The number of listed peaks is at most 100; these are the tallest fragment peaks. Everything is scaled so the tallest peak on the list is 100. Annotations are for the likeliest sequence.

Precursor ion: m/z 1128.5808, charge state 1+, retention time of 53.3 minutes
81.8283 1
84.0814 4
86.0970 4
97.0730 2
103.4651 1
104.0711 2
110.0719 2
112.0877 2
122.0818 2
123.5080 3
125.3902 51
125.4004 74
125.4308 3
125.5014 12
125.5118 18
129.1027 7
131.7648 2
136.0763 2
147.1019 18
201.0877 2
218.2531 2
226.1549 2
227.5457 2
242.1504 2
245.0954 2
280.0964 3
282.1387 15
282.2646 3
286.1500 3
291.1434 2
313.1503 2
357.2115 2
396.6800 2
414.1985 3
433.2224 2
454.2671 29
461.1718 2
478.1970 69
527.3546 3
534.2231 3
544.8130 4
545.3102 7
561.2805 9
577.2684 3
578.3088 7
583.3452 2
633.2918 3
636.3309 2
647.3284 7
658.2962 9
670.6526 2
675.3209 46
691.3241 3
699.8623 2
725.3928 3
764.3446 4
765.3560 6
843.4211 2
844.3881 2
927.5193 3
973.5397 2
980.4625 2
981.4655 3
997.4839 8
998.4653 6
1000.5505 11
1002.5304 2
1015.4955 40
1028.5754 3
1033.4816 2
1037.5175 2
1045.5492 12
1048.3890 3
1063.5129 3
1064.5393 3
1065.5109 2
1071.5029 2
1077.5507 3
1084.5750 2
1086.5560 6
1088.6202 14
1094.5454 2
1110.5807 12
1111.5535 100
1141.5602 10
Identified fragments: 86.0970 (imm(L/I)) | 112.0877 (imm(R-NH3)) | 242.1504 (y2-H2O) | 286.1500 (b2) | 357.2115 (y3) | 433.2224 (b3) | 454.2671 (y4) | 561.2805 (b4) | 647.3284 (a5) | 658.2962 (b5-NH3) | 675.3209 (b5) | 843.4211 (y7) | 980.4625 (b8-NH3) | 997.4839 (b8) | 1110.5807 (precursor-H2O) | 1111.5535 (precursor-NH3)
Possible peptides:
* REFQNPPQL 0.99
Mods: none; Elemental formula: C50H77N15O15; Calculated monoisotopic mass: 1127.5724 Da; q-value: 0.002; From protein: Autophagy-related protein 13 (ATG13, O75143); Order taken from the database: R1-E2, P7-Q8

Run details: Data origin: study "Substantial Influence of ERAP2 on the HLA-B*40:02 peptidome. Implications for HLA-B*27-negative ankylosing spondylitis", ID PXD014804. Biological source: Homo sapiens. The study asks how the aminopeptidase ERAP2 shapes the peptide repertoire presented by HLA-B*40:02, an MHC class I allele linked to ankylosing spondylitis. HLA-B*40:02-bound peptides from wild-type and CRISPR ERAP2-knockout C1R-B*40:02 transfectant cells were compared by label-free quantitative LC-MS/MS, with three independent preparations per cell line. Recorded for this sample: strain: HMy2.C1R transfected with HLA-B*40:02; material: B lymphoblastoid cells; extract: HLA class I-bound peptides (W6/32 immunoaffinity, acid elution). No enzymatic digestion preceded the measurement of these peptides. Which instrument and fragmentation? Q Exactive and HCD.